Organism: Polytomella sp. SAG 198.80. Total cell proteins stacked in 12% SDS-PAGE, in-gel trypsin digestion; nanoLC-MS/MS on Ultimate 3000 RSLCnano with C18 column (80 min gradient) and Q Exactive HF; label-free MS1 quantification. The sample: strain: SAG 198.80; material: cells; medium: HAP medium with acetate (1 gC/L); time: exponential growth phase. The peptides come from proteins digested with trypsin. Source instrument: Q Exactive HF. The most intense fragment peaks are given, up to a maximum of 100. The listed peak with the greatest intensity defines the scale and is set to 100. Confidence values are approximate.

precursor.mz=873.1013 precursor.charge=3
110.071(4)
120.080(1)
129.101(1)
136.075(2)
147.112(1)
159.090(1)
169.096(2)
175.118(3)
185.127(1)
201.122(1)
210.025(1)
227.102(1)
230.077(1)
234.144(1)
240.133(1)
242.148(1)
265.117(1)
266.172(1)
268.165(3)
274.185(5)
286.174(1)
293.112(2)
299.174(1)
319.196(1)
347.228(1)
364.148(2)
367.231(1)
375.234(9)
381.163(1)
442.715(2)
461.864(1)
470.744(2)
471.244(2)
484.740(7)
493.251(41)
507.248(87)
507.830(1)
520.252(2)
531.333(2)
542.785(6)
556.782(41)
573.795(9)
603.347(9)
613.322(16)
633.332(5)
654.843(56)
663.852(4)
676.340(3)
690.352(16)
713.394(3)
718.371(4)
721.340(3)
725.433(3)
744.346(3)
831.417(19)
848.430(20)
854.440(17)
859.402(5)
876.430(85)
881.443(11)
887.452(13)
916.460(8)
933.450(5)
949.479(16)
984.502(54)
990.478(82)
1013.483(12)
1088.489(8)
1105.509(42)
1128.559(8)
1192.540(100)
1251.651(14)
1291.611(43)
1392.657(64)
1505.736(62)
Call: RYEALGWHVLTVSN(+0.98)GNTDIDSIR [confident, 99%]
Formula: C114H177N33O38
Calculated mass: 2616.2932 Da
Error: -4.3 ppm
Explained intensity: 73%
From protein: Transketolase (PPAR00522_LOCUS13317, A0A7S0V5K1)
Residues the ladder does not order: R1-A4, N16-T17, I19-D20, S21-I22
Fragment matches: 110.071 -> imm. H, 136.075 -> imm. Y, 159.090 -> imm. W, 175.118 -> y1, 185.127 -> int(AL), 201.122 -> int(TV), 242.148 -> int(ALG), 265.117 -> int(YE-CO), 293.112 -> int(YE), 364.148 -> int(YEA), 375.234 -> y3, 381.163 -> int(GWH), 507.248 -> b8 2+, 520.252 -> b4, 556.782 -> b9 2+, 603.347 -> y5, 613.322 -> b10 2+, 633.332 -> b5, 654.843 -> b11-H2O 2+, 663.852 -> b11 2+, 690.352 -> b6, 718.371 -> y6, 859.402 -> b7-NH3, 876.430 -> b7, 933.450 -> y8, 990.478 -> y9, 1013.483 -> b8, 1088.489 -> y10-NH3, 1105.509 -> y10, 1192.540 -> y11, 1291.611 -> y12, 1392.657 -> y13, 1505.736 -> y14